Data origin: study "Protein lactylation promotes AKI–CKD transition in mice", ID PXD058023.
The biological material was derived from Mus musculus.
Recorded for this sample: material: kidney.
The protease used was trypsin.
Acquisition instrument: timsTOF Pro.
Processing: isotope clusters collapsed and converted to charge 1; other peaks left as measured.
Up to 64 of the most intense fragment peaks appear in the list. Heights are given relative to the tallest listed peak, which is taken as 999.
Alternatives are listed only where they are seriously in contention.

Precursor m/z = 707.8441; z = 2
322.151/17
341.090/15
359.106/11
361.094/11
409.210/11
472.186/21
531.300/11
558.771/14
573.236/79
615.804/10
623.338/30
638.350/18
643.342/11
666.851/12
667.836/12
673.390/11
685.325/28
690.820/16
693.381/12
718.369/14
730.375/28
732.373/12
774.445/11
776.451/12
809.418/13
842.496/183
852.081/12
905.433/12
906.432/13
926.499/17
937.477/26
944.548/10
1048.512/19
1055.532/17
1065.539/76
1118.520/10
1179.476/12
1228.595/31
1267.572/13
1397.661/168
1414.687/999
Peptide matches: {"WYQQWK(hib)DFK": "outside chance, 30%", "WYQQWKDFK(hib)": "outside chance, 5%"}
These differ only in where the modification sits.
Measured neutral mass: 1413.674 Da
Fragment assignments for the leading candidate: 322.151 is a(2), 409.210 is y(3), 623.338 is y(4), 809.418 is y(5), 937.477 is y(6), 1048.512 is y(7)-NH3, 1065.539 is y(7), 1228.595 is y(8), 1414.687 is prec